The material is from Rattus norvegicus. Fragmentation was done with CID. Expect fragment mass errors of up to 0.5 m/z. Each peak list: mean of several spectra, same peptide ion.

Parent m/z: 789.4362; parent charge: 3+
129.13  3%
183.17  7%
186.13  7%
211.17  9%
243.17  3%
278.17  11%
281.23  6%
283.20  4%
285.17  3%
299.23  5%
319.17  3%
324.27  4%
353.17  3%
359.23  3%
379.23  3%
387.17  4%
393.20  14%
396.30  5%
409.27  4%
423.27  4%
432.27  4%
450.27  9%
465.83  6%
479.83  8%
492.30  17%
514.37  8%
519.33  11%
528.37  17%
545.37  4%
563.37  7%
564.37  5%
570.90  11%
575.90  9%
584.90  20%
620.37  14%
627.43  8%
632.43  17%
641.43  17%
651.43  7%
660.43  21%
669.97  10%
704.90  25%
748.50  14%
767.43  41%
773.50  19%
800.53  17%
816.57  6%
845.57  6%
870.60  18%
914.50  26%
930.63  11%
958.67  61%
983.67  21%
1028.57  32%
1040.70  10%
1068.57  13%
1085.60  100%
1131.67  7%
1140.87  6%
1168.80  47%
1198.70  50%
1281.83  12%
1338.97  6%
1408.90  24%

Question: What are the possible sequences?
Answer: GKLPPGPTPLPIIGNFFQVDMK
Estimated probability: 99%

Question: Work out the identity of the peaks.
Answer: {"1085.60": "y9", "958.67": "b10", "1198.70": "y10", "1168.80": "b12", "767.43": "y6", "1028.57": "y8", "914.50": "y7", "704.90": "y12(2+)", "1408.90": "y12", "584.90": "b12(2+)", "632.43": "b13-18(2+)", "492.30": "y4", "528.37": "b11(2+)", "641.43": "b13(2+)", "800.53": "b16(2+)", "620.37": "y5", "748.50": "b8", "393.20": "y3", "1068.57": "y9-17", "1281.83": "b13", "278.17": "y2", "519.33": "b11-18(2+)", "930.63": "a10", "669.97": "b14(2+)", "575.90": "b12-18(2+)", "479.83": "b10(2+)", "186.13": "b2", "281.23": "b3-18", "845.57": "b9", "1338.97": "b14", "299.23": "b3", "396.30": "b4", "324.27": "b7(2+)", "423.27": "b9(2+)", "379.23": "b4-17", "129.13": "y1-18"}

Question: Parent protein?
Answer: Cytochrome P450 2C13, male-specific (Cyp2c13, P20814), residues 27 to 48.